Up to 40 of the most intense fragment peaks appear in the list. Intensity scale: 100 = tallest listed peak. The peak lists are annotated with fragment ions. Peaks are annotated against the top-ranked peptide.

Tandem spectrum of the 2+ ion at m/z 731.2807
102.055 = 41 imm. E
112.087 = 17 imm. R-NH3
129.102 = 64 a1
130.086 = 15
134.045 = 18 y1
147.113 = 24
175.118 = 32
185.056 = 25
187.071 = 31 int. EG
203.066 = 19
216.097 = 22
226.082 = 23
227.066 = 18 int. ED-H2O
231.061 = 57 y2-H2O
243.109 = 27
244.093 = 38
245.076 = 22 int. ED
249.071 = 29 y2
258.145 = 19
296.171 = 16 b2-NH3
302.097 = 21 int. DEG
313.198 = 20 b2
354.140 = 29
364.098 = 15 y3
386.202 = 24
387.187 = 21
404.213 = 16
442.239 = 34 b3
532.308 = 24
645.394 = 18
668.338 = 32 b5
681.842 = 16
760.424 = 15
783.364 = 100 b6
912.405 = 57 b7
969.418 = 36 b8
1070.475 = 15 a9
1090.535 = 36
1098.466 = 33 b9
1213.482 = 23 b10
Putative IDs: {"(fo)-KREPEDEGEDDD": "uncertain, 60%", "K(fo)REPEDEGEDDD": "outside chance, 15%"}
Too few site-determining ions to place the modification firmly.
Measured neutral mass: 1460.547 Da

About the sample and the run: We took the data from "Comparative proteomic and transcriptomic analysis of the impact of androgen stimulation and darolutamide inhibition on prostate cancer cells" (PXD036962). Biological source: Homo sapiens. The sample: strain: VCaP; material: prostate cancer cell line. The enzyme used for digestion was trypsin. Peptides were fragmented with HCD and the spectra were recorded on Q Exactive Plus.